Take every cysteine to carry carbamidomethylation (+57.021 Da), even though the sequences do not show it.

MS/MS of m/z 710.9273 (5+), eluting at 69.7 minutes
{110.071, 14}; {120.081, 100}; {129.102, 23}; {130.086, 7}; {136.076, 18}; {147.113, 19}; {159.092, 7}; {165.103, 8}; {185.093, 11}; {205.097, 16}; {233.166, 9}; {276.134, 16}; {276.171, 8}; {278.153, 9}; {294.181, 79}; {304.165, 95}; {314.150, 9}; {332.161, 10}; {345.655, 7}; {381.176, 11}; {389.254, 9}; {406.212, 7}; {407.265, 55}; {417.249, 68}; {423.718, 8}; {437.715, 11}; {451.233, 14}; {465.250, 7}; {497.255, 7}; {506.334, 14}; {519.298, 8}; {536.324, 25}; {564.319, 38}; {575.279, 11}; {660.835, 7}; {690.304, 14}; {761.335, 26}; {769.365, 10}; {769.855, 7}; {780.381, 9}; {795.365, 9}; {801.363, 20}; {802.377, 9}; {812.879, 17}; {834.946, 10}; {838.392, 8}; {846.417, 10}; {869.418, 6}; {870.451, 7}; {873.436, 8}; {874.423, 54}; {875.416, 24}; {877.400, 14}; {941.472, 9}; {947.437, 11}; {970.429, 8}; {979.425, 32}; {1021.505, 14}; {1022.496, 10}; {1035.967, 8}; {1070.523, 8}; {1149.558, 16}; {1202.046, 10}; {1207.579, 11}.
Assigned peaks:
- y1, 147.113
- y2, 278.153
- y8, 941.472
- y9, 1070.523
- y10, 1207.579
- y11++, 660.835
- y13++, 769.365
- y14++, 812.879
- y15++, 877.400
- y17++, 979.425
- y18++, 1035.967
- y21+++, 801.363
- b5, 690.304
- b5++, 345.655
- b6, 761.335
- b6++, 381.176
- b7, 874.423
- b7++, 437.715
- b8, 1021.505
- b9, 1149.558
- b9++, 575.279
- y1-H2O, 129.102
- y1-NH3, 130.086
- y17-H2O++, 970.429
- internal PSF-H2O, 314.150
- internal PSF, 332.161
- imm. H, 110.071
- imm. F, 120.081
Shortlist:
1. FRCPEALFQPSFLGM[Oxidation]ESCGIHETTFNSIMK [99%]
Elemental formula: C156H236N40O47S4; Theoretical neutral mass: 3549.6189 Da; Cleavages seen: 16 of 29; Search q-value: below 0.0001; Stretches of unproven order: F1-E5, P10-F12, G14-M15, C18-G19, T23-I28

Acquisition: Species in the dataset: Homo sapiens and Mus musculus. Experimental condition: strain: C57BL/6; material: cerebellum; genotype: Sacs knockout; extract: whole tissue lysate (8 M urea); method: Orbitrap Exploris 480. Digested with trypsin. Fragmented using HCD.